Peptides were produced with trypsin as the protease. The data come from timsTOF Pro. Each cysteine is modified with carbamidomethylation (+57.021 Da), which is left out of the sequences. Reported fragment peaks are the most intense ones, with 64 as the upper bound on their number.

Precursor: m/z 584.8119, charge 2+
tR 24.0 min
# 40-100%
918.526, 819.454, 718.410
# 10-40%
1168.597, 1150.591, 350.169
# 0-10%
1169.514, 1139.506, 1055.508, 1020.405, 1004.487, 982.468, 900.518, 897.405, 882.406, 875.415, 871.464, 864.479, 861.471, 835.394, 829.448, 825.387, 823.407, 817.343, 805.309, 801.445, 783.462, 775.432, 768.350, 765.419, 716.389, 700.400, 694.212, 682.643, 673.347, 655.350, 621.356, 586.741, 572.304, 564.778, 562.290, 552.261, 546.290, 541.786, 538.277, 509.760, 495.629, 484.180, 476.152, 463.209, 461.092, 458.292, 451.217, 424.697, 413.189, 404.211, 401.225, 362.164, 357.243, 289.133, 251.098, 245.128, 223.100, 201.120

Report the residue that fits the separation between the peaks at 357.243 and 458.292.
With a residue mass of 101.048, threonine (T) matches the gap of 101.049.

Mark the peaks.
int. VT = 201.120 | b2 = 251.098 | b3 = 350.169 | y3 = 357.243 | y7-H2O²⁺ = 401.225 | b4 = 451.217 | y4 = 458.292 | int. PYTPL = 572.304 | y5 = 621.356 | y6-H2O = 700.400 | y6 = 718.410 | y7-H2O = 801.445 | y7 = 819.454 | y8-H2O = 900.518 | y8 = 918.526 | b9-H2O = 1004.487

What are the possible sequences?
SYVTPYTPLK (99%)

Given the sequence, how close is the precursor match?
theoretical_mz=584.8161; error=-7.1 ppm.

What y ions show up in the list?
y3, y4, y5, y6, y7 and y8.